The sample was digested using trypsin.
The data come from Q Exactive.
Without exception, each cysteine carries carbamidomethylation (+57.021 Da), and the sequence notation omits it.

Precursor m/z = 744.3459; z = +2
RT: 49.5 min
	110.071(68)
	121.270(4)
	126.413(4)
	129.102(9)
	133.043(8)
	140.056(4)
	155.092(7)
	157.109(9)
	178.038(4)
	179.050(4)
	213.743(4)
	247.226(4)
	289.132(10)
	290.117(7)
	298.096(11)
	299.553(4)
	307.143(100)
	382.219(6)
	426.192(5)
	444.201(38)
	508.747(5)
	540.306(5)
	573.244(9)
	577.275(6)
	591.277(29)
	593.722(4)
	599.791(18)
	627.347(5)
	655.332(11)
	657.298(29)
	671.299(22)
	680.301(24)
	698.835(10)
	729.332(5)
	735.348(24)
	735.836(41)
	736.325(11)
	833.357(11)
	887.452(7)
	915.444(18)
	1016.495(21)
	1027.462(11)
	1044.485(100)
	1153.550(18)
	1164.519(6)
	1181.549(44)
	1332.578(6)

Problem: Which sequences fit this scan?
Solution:
- RPQWSPYEHCK, confident

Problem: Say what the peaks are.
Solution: 307.143 y(2), 444.201 y(3), 573.244 y(4), 833.357 y(6), 382.219 b(3), 655.332 b(5), 915.444 b(7), 1044.485 b(8), 1181.549 b(9), 591.277 b(9)(2+), 671.299 b(10)(2+), 129.102 y(1)-H2O, 289.132 y(2)-H2O, 290.117 y(2)-NH3, 426.192 y(3)-H2O, 1027.462 b(8)-NH3, 1164.519 b(9)-NH3, 887.452 a(7), 1016.495 a(8), 1153.550 a(9), 735.348 precursor-H2O(2+), 735.836 precursor-NH3(2+), 298.096 internal-HC, 110.071 imm H, 133.043 imm C(cam)

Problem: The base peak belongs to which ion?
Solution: m/z 307.143 is due to y(2), that is, the last 2 residues (CK), charge 1+.

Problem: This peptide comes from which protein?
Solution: Mitochondrial RNA binding protein 1 (C4B63_28g112, A0A2V2VBZ1, Trypanosoma cruzi), residues 340 to 350; it is shared, with other genes numbering 3.